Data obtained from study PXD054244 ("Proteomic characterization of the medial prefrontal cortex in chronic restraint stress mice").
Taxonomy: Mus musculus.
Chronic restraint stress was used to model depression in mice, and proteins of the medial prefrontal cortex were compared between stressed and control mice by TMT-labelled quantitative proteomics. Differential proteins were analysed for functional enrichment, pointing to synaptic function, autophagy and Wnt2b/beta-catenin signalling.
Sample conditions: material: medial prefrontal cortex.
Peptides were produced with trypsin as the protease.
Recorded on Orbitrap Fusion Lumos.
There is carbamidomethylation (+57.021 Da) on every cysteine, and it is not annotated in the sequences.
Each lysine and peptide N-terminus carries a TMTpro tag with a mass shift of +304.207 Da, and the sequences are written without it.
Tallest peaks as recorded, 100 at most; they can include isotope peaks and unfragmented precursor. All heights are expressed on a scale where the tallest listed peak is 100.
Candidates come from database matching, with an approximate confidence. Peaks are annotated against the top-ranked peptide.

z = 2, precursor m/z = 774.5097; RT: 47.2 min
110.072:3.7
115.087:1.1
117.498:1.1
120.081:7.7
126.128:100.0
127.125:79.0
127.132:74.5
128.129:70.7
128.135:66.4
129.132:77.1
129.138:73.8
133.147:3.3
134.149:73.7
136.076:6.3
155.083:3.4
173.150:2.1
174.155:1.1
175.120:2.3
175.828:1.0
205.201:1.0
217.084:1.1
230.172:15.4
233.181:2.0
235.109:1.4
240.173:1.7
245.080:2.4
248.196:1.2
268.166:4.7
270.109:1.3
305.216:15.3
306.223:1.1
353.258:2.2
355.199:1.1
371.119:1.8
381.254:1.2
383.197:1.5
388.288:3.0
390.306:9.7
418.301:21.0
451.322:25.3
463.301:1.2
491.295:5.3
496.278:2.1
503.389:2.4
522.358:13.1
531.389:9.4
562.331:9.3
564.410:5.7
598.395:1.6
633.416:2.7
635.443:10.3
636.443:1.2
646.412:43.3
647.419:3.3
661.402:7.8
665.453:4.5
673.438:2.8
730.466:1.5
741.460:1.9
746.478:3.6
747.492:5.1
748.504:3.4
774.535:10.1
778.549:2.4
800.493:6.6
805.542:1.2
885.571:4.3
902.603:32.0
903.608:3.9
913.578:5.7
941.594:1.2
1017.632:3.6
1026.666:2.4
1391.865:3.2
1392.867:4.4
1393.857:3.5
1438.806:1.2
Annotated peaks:
- y1 +K, 451.322
- y2 +A, 522.358
- y3 +I, 635.443
- y5 +GI, 805.542
- y6 +P, 902.603
- y7 +D, 1017.632
- b1 +L, 418.301
- b2 +L, 531.389
- b3 +D, 646.412
- b5 +PG, 800.493
- b6 +I, 913.578
- b7 +I, 1026.666
- y6-NH3, 885.571
- a1, 390.306
- a2, 503.389
- internal-PG, 155.083
- internal-PGI, 268.166
- internal-DPG, 270.109
- internal-PGII, 381.254
- internal-LDPG, 383.197
- intact tag, 305.216
- reporter ion, 126.128
- reporter ion, 127.125
- reporter ion, 127.132
- reporter ion, 128.129
- reporter ion, 128.135
- reporter ion, 129.132
- reporter ion, 129.138
- reporter ion, 133.147
- reporter ion, 134.149
- y3 13C, 636.443
- b3 13C, 647.419
- y6 13C, 903.608
Likeliest peptide: LLDPGIIAK (very strong, 99%)
Chemical formula: C60[13C]14H128N12[15N]4O18
Calculated mass: 1546.9944 Da
Error: +6.8 ppm
Share of listed intensity explained: 85%
Bond coverage: 8 of 8
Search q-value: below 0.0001
From protein: U8 snoRNA-decapping enzyme (Nudt16, Q6P3D0)
Organism: Mus musculus
Neutral mass: 1547.005 Da